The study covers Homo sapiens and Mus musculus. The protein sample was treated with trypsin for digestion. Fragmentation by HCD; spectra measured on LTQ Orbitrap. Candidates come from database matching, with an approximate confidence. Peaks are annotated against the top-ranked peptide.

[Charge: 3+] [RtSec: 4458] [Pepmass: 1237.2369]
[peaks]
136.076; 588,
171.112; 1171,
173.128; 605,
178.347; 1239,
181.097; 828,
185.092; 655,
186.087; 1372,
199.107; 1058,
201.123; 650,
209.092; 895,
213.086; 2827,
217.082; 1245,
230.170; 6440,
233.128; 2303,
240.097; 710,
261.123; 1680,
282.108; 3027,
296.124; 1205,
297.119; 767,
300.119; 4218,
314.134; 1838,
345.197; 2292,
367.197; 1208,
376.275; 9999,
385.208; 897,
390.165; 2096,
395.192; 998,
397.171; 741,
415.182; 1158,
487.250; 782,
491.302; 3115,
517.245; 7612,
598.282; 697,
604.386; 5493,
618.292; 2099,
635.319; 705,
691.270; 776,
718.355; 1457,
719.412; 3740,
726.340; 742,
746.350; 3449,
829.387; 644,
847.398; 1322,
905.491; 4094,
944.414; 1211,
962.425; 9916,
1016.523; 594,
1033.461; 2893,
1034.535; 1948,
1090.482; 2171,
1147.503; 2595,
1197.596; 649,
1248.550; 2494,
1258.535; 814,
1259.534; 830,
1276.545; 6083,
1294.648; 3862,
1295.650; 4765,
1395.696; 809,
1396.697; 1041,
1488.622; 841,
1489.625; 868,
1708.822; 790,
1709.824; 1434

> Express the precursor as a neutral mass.
The calculation (m/z − 1.00728) × 3 returns 3708.689 Da.

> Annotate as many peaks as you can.
136.076 (imm. Y) | 171.112 (int. LG) | 173.128 (int. SL-CO) | 181.097 (int. PT-H2O) | 185.092 (int. PD-CO) | 186.087 (int. GQ) | 199.107 (int. PT) | 201.123 (int. SL) | 213.086 (int. PD) | 217.082 (int. DT) | 230.170 (tag ion) | 233.128 (int. PY-CO) | 261.123 (int. PY) | 282.108 (int. PDS-H2O) | 296.124 (int. PTD-H2O) | 300.119 (int. PDS) | 314.134 (int. PTD) | 345.197 (b1) | 376.275 (y1) | 390.165 (int. PYE) | 415.182 (int. PTDT) | 491.302 (y2) | 517.245 (b3) | 598.282 (int. PDSLGQ) | 604.386 (y3) | 618.292 (b4) | 691.270 (int. PYEWD) | 718.355 (a5) | 719.412 (y4) | 746.350 (b5) | 829.387 (b6-H2O) | 847.398 (b6) | 905.491 (y5) | 944.414 (b7-H2O) | 962.425 (b7) | 1016.523 (y6-H2O) | 1033.461 (b8) | 1034.535 (y6) | 1090.482 (b9) | 1147.503 (b10) | 1197.596 (y7) | 1248.550 (a11) | 1258.535 (b11-H2O) | 1259.534 (b11-H2O 13C) | 1276.545 (b11) | 1294.648 (y8) | 1295.650 (y8 13C) | 1395.696 (y9) | 1396.697 (y9 13C) | 1488.622 (b13) | 1489.625 (b13 13C) | 1708.822 (y12) | 1709.824 (y12 13C)

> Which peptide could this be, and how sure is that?
[TMT6plex]-DGDTQTDAGGEPDSLGQQPTDTPYEWDLDK[TMT6plex] [99%]

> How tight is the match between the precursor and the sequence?
The theoretical value, m/z 1237.2392, yields a relative error of -1.8 ppm.

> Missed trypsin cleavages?
No, none.

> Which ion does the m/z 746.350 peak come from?
m/z 746.350 is due to b5, that is, the first 5 residues (DGDTQ), charge 1+.